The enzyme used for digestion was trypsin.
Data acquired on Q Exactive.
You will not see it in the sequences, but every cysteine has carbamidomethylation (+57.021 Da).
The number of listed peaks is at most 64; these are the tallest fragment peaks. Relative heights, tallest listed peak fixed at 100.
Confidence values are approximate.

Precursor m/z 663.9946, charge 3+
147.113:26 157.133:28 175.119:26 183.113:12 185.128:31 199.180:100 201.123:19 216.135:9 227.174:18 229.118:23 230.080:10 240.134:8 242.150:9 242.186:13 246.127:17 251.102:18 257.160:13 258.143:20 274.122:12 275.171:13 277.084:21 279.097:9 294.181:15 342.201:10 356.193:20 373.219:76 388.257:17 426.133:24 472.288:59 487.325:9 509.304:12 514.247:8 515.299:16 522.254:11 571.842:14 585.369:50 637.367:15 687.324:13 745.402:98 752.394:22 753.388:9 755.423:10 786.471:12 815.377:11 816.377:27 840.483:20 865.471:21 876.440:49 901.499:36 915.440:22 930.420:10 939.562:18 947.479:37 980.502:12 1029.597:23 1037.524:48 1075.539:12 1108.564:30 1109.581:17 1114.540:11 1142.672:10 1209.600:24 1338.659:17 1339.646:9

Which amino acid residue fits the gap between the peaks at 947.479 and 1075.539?
With a residue mass of 128.059, glutamine (Q) matches the gap of 128.060.

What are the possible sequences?
IDTNKDEVQAMCIVPTR (confidence 0.99)

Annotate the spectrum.
175.119 y1
201.123 a2
229.118 b2
356.193 y3-NH3
373.219 y3
472.288 y4
522.254 b9(2+)
585.369 y5
687.324 b6
745.402 y6
816.377 b7
876.440 y7
915.440 b8
947.479 y8
1075.539 y9
1114.540 b10
Probably mixed in: LIDYM[Oxidation]ETAGDIDQSKFK (3+, m/z 663.99): y1 147.113, b2 227.174, y2 294.181, b3 342.201, y4 509.304, y5 637.367, y6 752.394, y8 980.502, y9 1037.524, y10 1108.564, y12 1338.659